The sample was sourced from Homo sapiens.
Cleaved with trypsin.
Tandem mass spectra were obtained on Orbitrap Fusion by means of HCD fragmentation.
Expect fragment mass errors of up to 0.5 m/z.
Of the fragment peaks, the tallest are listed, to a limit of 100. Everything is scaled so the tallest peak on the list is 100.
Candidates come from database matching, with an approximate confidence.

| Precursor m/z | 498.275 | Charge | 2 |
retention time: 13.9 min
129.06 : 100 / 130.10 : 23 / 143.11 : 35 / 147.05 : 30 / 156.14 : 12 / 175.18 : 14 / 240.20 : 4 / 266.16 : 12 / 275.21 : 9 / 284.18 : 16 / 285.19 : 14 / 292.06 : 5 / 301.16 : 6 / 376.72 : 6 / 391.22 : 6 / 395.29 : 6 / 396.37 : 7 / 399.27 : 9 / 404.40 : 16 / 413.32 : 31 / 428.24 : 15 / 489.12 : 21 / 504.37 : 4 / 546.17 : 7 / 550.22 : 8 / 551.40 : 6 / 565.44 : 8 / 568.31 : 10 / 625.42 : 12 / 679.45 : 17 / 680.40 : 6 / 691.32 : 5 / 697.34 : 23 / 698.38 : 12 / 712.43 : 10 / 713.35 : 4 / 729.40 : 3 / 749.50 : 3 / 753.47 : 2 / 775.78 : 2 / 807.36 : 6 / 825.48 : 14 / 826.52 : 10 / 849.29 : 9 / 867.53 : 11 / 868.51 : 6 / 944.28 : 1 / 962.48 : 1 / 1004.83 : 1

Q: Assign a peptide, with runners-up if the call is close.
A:
1. GLKEHFHK: 99%

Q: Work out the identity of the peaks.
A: 129.06 y1-H2O | 143.11 a2 | 147.05 y1 | 266.16 y2-H2O | 284.18 y2 | 404.40 y6-H2O²⁺ | 413.32 y6²⁺ or y3-H2O | 428.24 b4 | 489.12 parent-H2O²⁺ | 550.22 y4-H2O | 565.44 b5 | 568.31 y4 | 697.34 y5 | 698.38 y5+i | 712.43 b6 | 713.35 b6+i | 807.36 y6-H2O | 825.48 y6

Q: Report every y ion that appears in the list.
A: y1, y2, y4, y5 and y6.

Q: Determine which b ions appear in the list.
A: b4, b5 and b6.

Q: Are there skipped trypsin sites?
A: 1 (after K3).

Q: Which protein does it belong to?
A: Exocyst complex component 7 (EXOC7, Q9UPT5), residues 233 to 240.